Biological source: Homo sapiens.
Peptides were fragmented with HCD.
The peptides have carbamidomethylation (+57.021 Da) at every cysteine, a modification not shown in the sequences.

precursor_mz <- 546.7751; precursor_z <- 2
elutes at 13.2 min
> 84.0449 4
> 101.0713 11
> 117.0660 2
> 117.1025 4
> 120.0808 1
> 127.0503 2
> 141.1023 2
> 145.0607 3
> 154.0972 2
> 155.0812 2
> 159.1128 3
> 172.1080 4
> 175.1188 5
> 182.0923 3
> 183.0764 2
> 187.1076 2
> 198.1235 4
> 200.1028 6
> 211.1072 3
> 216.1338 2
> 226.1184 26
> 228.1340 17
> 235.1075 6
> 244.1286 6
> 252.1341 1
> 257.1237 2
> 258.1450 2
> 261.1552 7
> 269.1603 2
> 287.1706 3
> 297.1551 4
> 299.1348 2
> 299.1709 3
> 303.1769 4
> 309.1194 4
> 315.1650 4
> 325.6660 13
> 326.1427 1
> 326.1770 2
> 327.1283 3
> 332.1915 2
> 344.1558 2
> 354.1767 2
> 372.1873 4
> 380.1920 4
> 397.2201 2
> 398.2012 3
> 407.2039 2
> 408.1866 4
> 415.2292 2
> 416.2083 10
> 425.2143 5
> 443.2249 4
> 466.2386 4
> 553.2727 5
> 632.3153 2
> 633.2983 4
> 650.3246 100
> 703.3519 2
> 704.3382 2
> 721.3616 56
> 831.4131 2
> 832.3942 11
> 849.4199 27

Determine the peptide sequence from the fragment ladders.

The neutral mass calculated from the precursor m/z 546.7751 and charge 2+ is 1091.536 Da.

y fragments, read from the C-terminus, starting with one water and one proton (19.018):
y1 175.1188: +156.1010 = R
y? 303.1769: +128.0581 = a gap that could be Q, or A + G
y? 466.2386: +163.0617 = Y
y? 553.2727: +87.0341 = S
y? 650.3246: +97.0519 = P
y? 721.3616: +71.0370 = A
y? 849.4199: +128.0583 = Q
From the last y ion to the intact peptide (MH+): 243.12 = a gap that could be D + K, or R + S

b ladder, starting at 1.007 for a proton, read from the N-terminus:
b2 145.0607: +144.0534 = a gap that could be G + S
b3 244.1286: +99.0679 = V
b4 372.1873: +128.0587 = Q
b5 443.2249: +71.0376 = A

Partial sequence: {144.0534}VQAPSY{128.0581}R.

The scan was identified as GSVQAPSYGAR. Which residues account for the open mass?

The gap of 144.0534 is GS, calculated 144.053.
The gap of 128.0581 is GA, calculated 128.059.
Calculated mass 1091.536 Da; observed 1091.536 Da.

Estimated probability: 0.99
Interpreted peaks: [(650.3246, "y6+"), (721.3616, "y7+"), (849.4199, "y8+"), (226.1184, "b3-H2O+"), (228.1340, "internal-VQ"), (325.6660, "y6++"), (101.0713, "immonium Q"), (832.3942, "y8-NH3+"), (416.2083, "y8-H2O++"), (244.1286, "b3+"), (200.1028, "internal-QA"), (175.1188, "y1+"), (425.2143, "y8++"), (553.2727, "y5+"), (297.1551, "internal-QAP"), (172.1080, "internal-QA-CO"), (443.2249, "b5+"), (633.2983, "y6-NH3+"), (315.1650, "internal-SVQ"), (466.2386, "y4+"), (303.1769, "y3+"), (372.1873, "b4+"), (84.0449, "immonium Q-NH3"), (145.0607, "b2+"), (299.1709, "internal-VQA"), (159.1128, "internal-SV-CO"), (117.0660, "a2+"), (354.1767, "b4-H2O+"), (216.1338, "a3+"), (632.3153, "y6-H2O+"), (831.4131, "y8-H2O+"), (187.1076, "internal-SV"), (704.3382, "y7-NH3+"), (415.2292, "a5+"), (127.0503, "b2-H2O+"), (703.3519, "y7-H2O+")]